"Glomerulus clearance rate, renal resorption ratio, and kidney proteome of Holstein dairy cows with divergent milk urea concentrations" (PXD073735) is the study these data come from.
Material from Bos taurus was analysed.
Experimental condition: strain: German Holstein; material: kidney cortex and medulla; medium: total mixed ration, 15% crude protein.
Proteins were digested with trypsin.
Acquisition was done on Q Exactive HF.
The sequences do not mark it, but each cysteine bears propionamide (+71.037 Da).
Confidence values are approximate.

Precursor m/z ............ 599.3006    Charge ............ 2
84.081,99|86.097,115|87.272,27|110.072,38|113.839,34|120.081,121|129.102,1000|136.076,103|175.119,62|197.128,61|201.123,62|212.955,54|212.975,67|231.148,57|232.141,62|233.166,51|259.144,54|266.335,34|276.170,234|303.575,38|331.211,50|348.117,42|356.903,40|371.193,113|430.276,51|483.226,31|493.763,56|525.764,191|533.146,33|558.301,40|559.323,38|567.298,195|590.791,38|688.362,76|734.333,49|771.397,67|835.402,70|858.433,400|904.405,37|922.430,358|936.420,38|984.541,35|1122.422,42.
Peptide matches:
- FKSM[+15.9949]EEVVGR, probability 99%
Mods: oxidation on M4 | Molecular formula: C51H84N14O17S | Share of listed intensity explained: 45% | Cleavages seen: 9 of 9 | Taxon: Bos taurus | Order not fixed by the main ion series: none
Fragment annotation: {"y8-CH4SO": 858.43, "y8": 922.43, "b2": 276.17, "y9++": 525.76, "imm. F": 120.08, "imm. K-NH3": 84.08, "y6": 688.36, "y7": 835.40, "y7-CH4SO": 771.40, "y1": 175.12, "y2": 232.14, "b2-NH3": 259.14, "y4": 430.28, "y3": 331.21, "y5": 559.32, "prec-NH3++": 590.79, "y8-H2O": 904.41}